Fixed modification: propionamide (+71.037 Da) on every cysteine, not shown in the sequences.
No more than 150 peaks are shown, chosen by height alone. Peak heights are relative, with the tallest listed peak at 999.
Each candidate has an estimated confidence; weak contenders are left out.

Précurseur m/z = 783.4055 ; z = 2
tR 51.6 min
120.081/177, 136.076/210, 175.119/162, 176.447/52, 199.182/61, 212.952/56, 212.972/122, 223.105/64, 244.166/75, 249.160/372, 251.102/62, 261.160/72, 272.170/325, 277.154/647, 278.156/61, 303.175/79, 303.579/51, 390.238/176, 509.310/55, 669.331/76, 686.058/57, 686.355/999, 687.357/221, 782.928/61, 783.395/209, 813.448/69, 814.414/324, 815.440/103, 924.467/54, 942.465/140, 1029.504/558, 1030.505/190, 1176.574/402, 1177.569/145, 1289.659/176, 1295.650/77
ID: YLLFSQQPSQAQR - 99%
Mods: none; Monoisotopic mass: 1564.7998 Da; Precursor mass error: -2.1 ppm; Bond coverage: 8 of 12; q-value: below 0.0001; Order not shown by the fragments: Y1-L2, P8-A11
Fragment ions:
- 175.119: y1 +R
- 303.175: y2 +Q
- 686.355: y6
- 814.414: y7 +Q
- 942.465: y8 +Q
- 1029.504: y9 +S
- 1176.574: y10 +F
- 1289.659: y11 +L
- 277.154: b2 +YL
- 390.238: b3 +L
- 669.331: y6-NH3
- 924.467: y8-H2O
- 249.160: a2
- 261.160: internal LF
- 120.081: Imm-F
- 136.076: Imm-Y
- 278.156: b2 M+1
- 687.357: y6 M+1
- 1030.505: y9 M+1
- 1177.569: y10 M+1

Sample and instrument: Organism of origin: Bos taurus. Sample conditions: strain: German Holstein; material: kidney cortex and medulla; medium: total mixed ration, 15% crude protein. Proteolytic enzyme: trypsin. Analysis was carried out on Q Exactive HF.